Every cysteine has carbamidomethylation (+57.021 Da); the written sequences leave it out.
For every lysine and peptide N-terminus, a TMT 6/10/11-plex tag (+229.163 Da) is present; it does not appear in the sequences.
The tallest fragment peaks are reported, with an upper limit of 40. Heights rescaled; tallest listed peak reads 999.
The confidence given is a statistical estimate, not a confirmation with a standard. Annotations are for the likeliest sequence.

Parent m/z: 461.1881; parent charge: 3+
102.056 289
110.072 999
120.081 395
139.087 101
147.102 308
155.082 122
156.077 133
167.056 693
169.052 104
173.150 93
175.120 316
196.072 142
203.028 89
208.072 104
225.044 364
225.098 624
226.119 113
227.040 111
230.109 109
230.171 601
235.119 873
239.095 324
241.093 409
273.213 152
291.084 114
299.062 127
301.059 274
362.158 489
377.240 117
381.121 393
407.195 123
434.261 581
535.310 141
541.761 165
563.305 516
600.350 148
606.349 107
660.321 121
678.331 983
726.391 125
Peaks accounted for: 156.077 y1 +H | 377.240 b1 +F | 434.261 b2 +G | 563.305 b3 +E | 678.331 b4 +D | 225.098 y2-H3PO4 | 362.158 y3-H3PO4 | 230.109 y4-H3PO4 2+ | 660.321 b4-H2O | 535.310 a3 | 235.119 int PH | 102.056 imm. E | 110.072 imm. H | 120.081 imm. F | 230.171 cleaved tag
Proposed peptides:
- FGEDM[+15.9949]PHS[+79.9663]H | secure
Monoisotopic mass: 1380.5373 Da
From protein: Protein deacetylase HDAC6 (Hdac6, Q9Z2V5)
Precursor neutral mass: 1380.542 Da
Order not fixed by the main ion series: M5-S8

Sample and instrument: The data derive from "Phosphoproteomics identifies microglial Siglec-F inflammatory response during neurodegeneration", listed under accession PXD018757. The sample derives from Mus musculus. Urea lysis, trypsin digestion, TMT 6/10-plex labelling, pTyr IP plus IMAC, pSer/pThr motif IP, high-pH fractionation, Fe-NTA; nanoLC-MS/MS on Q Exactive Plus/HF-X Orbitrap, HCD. Digested with trypsin. Fragmented by HCD.